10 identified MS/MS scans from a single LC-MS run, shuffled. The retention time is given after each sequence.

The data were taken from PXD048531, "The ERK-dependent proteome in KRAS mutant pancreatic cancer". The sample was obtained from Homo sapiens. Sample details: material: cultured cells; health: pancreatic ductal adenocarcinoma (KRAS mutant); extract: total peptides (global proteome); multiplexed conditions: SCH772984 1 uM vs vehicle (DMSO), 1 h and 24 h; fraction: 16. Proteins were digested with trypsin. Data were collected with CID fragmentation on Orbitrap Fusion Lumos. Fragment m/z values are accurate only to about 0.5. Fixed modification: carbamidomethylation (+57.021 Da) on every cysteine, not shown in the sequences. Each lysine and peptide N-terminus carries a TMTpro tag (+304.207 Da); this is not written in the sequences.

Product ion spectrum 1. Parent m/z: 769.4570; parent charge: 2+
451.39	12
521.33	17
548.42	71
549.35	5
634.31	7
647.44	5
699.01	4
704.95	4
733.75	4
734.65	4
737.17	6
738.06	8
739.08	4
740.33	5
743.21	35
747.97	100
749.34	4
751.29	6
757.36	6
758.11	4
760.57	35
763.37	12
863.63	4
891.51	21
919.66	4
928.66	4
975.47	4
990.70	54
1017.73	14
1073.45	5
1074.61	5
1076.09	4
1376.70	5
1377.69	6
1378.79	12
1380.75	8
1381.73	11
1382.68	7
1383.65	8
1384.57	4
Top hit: TDLEQVPK
Probability correct: 99%
Lower-ranked matches: none
Interpreted peaks: 451.39 -> y1+ +K; 548.42 -> y2+ +P; 647.44 -> y3+ +V; 1017.73 -> y6+ +LEQ; 521.33 -> b2+ +TD; 634.31 -> b3+ +L; 763.37 -> b4+ +E; 891.51 -> b5+ +Q; 990.70 -> b6+ +V; 760.57 -> parent-H2O++; 549.35 -> y2+ 13C
tR = 52.8 min

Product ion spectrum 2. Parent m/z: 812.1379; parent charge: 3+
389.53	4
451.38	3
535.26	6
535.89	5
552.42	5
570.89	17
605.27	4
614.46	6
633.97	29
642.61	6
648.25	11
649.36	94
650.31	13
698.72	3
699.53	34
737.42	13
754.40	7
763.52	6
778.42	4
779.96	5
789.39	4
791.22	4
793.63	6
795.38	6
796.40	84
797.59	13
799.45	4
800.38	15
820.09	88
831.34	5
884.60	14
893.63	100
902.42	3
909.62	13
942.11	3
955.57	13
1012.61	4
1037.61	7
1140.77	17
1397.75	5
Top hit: YGLVFAGGASGLQIFPTK
Probability correct: 99%
Lower-ranked matches: none
Interpreted peaks: 451.38 -> y1+ +K; 552.42 -> y2+ +T; 649.36 -> y3+ +P; 796.40 -> y4+ +F; 909.62 -> y5+ +I; 1037.61 -> y6+ +Q; 648.25 -> y9++ +SGL; 737.42 -> b4+; 1012.61 -> b7+ +FAG; 1140.77 -> b9+ +GA; 570.89 -> b9++; 614.46 -> b10++ +S; 1397.75 -> b12+ +GL; 699.53 -> b12++; 763.52 -> b13++ +Q; 820.09 -> b14++ +I; 893.63 -> b15++ +F; 942.11 -> b16++ +P; 778.42 -> y4-H2O+; 605.27 -> b10-H2O++; 633.97 -> b11-H2O++; 754.40 -> b13-H2O++; 884.60 -> b5+ or b15-H2O++; 955.57 -> b6+ or y16++; 650.31 -> y3+ 13C; 797.59 -> y4+ 13C
tR = 108.5 min

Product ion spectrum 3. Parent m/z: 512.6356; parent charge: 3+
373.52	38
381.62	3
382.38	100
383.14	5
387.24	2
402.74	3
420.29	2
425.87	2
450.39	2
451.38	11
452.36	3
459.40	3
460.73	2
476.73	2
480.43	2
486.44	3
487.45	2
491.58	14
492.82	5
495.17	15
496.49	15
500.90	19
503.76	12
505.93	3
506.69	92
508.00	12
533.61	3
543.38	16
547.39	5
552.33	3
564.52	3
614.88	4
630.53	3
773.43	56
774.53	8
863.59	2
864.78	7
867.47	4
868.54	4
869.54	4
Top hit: LEPEPNTK
Probability correct: 95%
Lower-ranked matches: none
Interpreted peaks: 451.38 -> y1+ +K; 552.33 -> y2+ +T; 382.38 -> y4++ +PN; 495.17 -> y6++ +PE; 547.39 -> b2+ +LE; 773.43 -> b4+ +PE; 543.38 -> b7++ +PNT; 373.52 -> y4-H2O++; 506.69 -> parent-H2O+++; 452.36 -> y1+ 13C; 774.53 -> b4+ 13C
tR = 44.1 min

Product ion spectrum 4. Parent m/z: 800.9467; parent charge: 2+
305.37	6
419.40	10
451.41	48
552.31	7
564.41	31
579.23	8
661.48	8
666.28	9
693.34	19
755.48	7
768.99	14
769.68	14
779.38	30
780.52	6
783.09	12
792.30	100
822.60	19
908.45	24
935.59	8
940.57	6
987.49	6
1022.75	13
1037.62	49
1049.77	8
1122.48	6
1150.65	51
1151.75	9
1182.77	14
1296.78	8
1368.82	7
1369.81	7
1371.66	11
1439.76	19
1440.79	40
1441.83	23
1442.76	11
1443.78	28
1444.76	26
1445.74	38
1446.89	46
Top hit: NCSIEEIK
Probability correct: 85%
Lower-ranked matches: CNSLEEIK 15%
Another sequence also explains some of the peaks.
Interpreted peaks, taking the likeliest candidate: 451.41 -> y1+ +K; 564.41 -> y2+ +I; 693.34 -> y3+ +E; 822.60 -> y4+ +E; 935.59 -> y5+ +I; 1022.75 -> y6+ +S; 1182.77 -> y7+ +C; 419.40 -> b1+ +N; 579.23 -> b2+ +C; 666.28 -> b3+ +S; 779.38 -> b4+ +I; 908.45 -> b5+ +E; 1037.62 -> b6+ +E; 1150.65 -> b7+ +I; 792.30 -> parent-H2O++; 780.52 -> b4+ 13C; 1151.75 -> b7+ 13C
tR = 51.7 min

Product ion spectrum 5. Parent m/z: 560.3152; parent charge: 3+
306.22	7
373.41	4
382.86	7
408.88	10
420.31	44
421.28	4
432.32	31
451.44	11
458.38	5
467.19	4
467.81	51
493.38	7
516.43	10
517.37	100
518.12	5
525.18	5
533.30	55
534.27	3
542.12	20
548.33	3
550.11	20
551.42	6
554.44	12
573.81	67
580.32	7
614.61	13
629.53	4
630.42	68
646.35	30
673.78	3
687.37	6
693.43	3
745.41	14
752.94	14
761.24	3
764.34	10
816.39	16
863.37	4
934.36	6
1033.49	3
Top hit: LCDAVAVLLNMR
Probability correct: 99%
Lower-ranked matches: none
Interpreted peaks: 306.22 -> y2+ +MR; 420.31 -> y3+ +N; 533.30 -> y4+ +L; 646.35 -> y5+ +L; 745.41 -> y6+ +V; 373.41 -> y6++; 816.39 -> y7+ +A; 408.88 -> y7++; 458.38 -> y8++ +V; 551.42 -> y10++ +DA; 693.43 -> b3+ +LCD; 764.34 -> b4+ +A; 863.37 -> b5+ +V; 432.32 -> b5++; 934.36 -> b6+ +A; 467.81 -> b6++; 1033.49 -> b7+ +V; 517.37 -> b7++; 573.81 -> b8++ +L; 630.42 -> b9++ +L; 687.37 -> b10++ +N; 752.94 -> b11++ +M; 554.44 -> parent-H2O+++; 421.28 -> y3+ 13C; 534.27 -> y4+ 13C
tR = 110.2 min

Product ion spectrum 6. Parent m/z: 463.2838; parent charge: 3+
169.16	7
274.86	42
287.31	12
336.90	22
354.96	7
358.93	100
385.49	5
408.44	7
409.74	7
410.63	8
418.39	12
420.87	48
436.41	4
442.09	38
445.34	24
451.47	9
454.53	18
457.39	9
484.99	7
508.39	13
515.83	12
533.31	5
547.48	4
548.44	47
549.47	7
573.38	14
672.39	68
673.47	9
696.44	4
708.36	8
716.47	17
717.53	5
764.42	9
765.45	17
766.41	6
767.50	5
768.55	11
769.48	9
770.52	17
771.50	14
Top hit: MHVPAPK
Probability correct: 99%
Lower-ranked matches: none
Interpreted peaks: 451.47 -> y1+ +K; 548.44 -> y2+ +P; 274.86 -> y2++; 716.47 -> y4+ +PA; 358.93 -> y4++; 436.41 -> b1+ +M; 573.38 -> b2+ +H; 287.31 -> b2++; 672.39 -> b3+ +V; 336.90 -> b3++; 385.49 -> b4++ +P; 420.87 -> b5++ +A; 457.39 -> parent-H2O+++; 549.47 -> y2+ 13C; 673.47 -> b3+ 13C; 717.53 -> y4+ 13C
tR = 37.3 min

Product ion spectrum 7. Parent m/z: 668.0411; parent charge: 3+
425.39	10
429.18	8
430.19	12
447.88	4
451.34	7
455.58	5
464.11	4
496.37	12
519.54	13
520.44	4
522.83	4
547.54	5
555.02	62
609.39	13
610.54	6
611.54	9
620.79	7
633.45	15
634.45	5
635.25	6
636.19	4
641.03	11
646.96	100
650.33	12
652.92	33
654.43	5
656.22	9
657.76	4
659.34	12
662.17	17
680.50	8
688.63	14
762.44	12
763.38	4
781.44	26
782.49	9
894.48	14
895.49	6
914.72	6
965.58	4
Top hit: NTIEM(+15.99)QAITALAHLR
Probability correct: 99%
Lower-ranked matches: none
Interpreted peaks: 425.39 -> y3+ +HLR; 496.37 -> y4+ +A; 609.39 -> y5+ +L; 680.50 -> y6+ +A; 781.44 -> y7+ +T; 894.48 -> y8+ +I; 447.88 -> y8++; 965.58 -> y9+ +A; 547.54 -> y10++ +Q; 620.79 -> y11++ +M(+15.99); 633.45 -> b3+ +NTI; 762.44 -> b4+ +E; 519.54 -> b6++ +M(+15.99)Q; 555.02 -> b7++ +A; 611.54 -> b8++ +I; 914.72 -> b14++; 652.92 -> b9-H2O++; 688.63 -> b10-H2O++; 610.54 -> y5+ 13C; 634.45 -> b3+ 13C; 763.38 -> b4+ 13C; 782.49 -> y7+ 13C; 895.49 -> y8+ 13C
tR = 98.5 min

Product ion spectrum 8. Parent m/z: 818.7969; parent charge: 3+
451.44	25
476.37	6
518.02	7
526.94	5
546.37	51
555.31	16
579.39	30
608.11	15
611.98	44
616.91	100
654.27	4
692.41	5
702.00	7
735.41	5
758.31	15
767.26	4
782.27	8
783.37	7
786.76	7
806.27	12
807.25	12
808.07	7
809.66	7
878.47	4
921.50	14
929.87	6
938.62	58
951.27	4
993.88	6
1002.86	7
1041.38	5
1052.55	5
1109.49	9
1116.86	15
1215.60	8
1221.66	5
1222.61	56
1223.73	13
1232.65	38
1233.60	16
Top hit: LSTVDMTGIPTLDNLQK
Probability correct: 99%
Lower-ranked matches: none
Interpreted peaks: 451.44 -> y1+ +K; 579.39 -> y2+ +Q; 692.41 -> y3+ +L; 806.27 -> y4+ +N; 921.50 -> y5+ +D; 1232.65 -> y8+ +PTL; 616.91 -> y8++; 1052.55 -> b7+; 1109.49 -> b8+ +G; 555.31 -> b8++; 1222.61 -> b9+ +I; 611.98 -> b9++; 938.62 -> b15++; 1215.60 -> y8-NH3+; 546.37 -> b8-H2O++; 758.31 -> b12-H2O++; 1223.73 -> b9+ 13C; 1233.60 -> y8+ 13C
tR = 105.8 min

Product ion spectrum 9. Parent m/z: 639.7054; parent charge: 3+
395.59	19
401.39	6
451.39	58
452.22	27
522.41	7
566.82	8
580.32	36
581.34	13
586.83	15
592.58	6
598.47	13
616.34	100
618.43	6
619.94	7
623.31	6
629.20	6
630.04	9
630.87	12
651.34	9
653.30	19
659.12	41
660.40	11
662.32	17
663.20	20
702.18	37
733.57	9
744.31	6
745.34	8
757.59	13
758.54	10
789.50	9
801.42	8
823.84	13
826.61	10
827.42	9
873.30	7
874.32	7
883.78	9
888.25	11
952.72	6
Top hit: NVIAVLEEFM(+15.99)K
Probability correct: 99%
Lower-ranked matches: none
Interpreted peaks: 451.39 -> y1+ +K; 598.47 -> y2+ +M(+15.99); 745.34 -> y3+ +F; 874.32 -> y4+ +E; 801.42 -> b5+; 401.39 -> b5++; 522.41 -> b7++ +LE; 586.83 -> b8++ +E; 660.40 -> b9++ +F; 580.32 -> y2-H2O+; 581.34 -> y2-H2O+ 13C
tR = 108.5 min

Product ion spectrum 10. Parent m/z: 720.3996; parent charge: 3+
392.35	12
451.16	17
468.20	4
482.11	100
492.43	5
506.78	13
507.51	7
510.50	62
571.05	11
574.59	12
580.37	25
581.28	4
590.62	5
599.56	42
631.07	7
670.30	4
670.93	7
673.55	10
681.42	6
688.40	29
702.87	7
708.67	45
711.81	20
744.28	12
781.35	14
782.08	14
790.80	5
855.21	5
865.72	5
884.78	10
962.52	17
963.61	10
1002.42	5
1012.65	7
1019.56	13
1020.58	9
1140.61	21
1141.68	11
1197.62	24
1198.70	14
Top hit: SPPSPELQGPPSTEK
Probability correct: 99%
Lower-ranked matches: none
Interpreted peaks: 451.16 -> y1+ +K; 580.37 -> y2+ +E; 681.42 -> y3+ +T; 962.52 -> y6+ +PPS; 482.11 -> y6++; 1019.56 -> y7+ +G; 510.50 -> y7++; 574.59 -> y8++ +Q; 631.07 -> y9++ +L; 744.28 -> y11++ +PE; 884.78 -> y14++ +PPS; 392.35 -> b1+ +S; 1012.65 -> b7+; 506.78 -> b7++; 1140.61 -> b8+ +Q; 571.05 -> b8++; 1197.62 -> b9+ +G; 599.56 -> b9++; 855.21 -> b14++; 781.35 -> b13-H2O++; 581.28 -> y2+ 13C; 963.61 -> y6+ 13C; 1020.58 -> y7+ 13C; 1141.68 -> b8+ 13C; 1198.70 -> b9+ 13C
tR = 56.1 min